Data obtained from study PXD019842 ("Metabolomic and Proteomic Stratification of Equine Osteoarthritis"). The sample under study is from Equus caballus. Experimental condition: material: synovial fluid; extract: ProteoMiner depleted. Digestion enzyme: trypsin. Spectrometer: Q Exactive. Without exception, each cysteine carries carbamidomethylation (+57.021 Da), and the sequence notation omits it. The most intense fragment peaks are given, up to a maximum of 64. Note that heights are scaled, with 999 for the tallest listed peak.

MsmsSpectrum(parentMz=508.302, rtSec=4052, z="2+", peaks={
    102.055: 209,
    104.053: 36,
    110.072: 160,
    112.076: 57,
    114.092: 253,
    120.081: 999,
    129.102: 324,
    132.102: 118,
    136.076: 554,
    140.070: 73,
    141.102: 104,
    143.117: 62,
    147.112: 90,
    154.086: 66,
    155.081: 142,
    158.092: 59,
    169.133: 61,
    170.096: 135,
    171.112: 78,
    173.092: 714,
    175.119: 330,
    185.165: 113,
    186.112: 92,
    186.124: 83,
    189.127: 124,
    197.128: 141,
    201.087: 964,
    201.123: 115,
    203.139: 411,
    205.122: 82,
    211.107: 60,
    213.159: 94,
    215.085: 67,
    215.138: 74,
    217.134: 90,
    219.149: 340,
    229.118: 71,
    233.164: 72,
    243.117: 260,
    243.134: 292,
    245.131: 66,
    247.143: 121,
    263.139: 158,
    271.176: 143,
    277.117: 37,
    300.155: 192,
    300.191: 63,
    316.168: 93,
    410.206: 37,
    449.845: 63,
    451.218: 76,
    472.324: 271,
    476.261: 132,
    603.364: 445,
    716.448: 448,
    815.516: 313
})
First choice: AEVLMALLR, probability 99%
Modified residues: none
Elemental formula: C45H82N12O12S
Calculated mass: 1014.5896 Da
Share of listed intensity explained: 39%
Cleavages seen: 5 of 8
Protein: Interferon-induced very large GTPase 1-like protein (GVIN1, L7MRH6)
Protein's organism: Equus caballus
Observed mass: 1014.589 Da
Fragment assignments: Imm-E at 102.055, Imm-M at 104.053, y1-NH3 at 158.092, a2 at 173.092, y1 at 175.119, b2 at 201.087, y2-NH3 at 271.176, b3 at 300.155, int. LMA at 316.168, y4 at 472.324, y5 at 603.364, y6 at 716.448, y7 at 815.516